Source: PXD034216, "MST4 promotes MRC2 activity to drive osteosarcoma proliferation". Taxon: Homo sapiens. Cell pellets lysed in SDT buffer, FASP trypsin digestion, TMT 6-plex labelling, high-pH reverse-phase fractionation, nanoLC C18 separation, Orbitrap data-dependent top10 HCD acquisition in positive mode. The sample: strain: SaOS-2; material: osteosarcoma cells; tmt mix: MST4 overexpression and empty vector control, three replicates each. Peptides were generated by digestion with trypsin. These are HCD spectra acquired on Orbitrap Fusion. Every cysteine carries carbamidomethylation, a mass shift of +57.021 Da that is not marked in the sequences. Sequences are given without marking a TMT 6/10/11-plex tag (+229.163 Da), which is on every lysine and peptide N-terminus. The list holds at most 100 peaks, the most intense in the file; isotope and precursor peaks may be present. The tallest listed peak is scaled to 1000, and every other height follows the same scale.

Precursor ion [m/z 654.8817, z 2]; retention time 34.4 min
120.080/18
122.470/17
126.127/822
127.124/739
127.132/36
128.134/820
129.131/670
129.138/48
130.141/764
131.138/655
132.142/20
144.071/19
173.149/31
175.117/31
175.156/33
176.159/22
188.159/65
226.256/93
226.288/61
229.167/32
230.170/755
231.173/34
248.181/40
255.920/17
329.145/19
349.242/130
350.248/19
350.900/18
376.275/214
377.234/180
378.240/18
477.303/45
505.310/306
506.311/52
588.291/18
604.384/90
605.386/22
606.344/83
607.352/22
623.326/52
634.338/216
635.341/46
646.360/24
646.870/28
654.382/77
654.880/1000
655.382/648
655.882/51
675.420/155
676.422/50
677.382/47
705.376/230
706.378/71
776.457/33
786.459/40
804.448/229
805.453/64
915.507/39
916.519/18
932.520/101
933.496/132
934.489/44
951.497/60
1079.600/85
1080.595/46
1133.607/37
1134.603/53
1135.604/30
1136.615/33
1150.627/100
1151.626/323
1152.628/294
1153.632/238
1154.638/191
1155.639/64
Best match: FQEAVEK - almost certain, 98%
Modified residues: only the fixed ones
Molecular formula: C54[13C]8H99N11[15N]2O17
Bonds covered: 5 of 6
Protein: Endoplasmic reticulum mannosyl-oligosaccharide 1,2-alpha-mannosidase (MAN1B1, Q9UKM7)
Position in protein: 417-423
Order taken from the database: Q2-E3
Marked peaks: 120.080 imm F | 126.127 reporter ion | 127.124 reporter ion | 127.132 reporter ion | 128.134 reporter ion | 129.131 reporter ion | 129.138 reporter ion | 130.141 reporter ion | 131.138 reporter ion | 132.142 reporter ion 13C | 230.170 cleaved tag | 231.173 cleaved tag 13C | 329.145 int. QEA | 349.242 a1 | 350.248 a1 13C | 376.275 y1 | 377.234 b1 | 378.240 b1 13C | 477.303 a2 | 505.310 y2 | 506.311 y2 13C | 604.384 y3 | 605.386 y3 13C | 606.344 a3 | 607.352 a3 13C | 634.338 b3 | 635.341 b3 13C | 646.360 precursor-NH3^2 | 654.880 precursor^2 | 655.382 precursor^2 13C | 655.882 precursor^2 13C2 | 675.420 y4 | 676.422 y4 13C | 677.382 a4 | 705.376 b4 | 706.378 b4 13C | 786.459 y5-H2O | 804.448 b5 | 805.453 b5 13C | 915.507 y6-NH3 | 932.520 y6 | 933.496 b6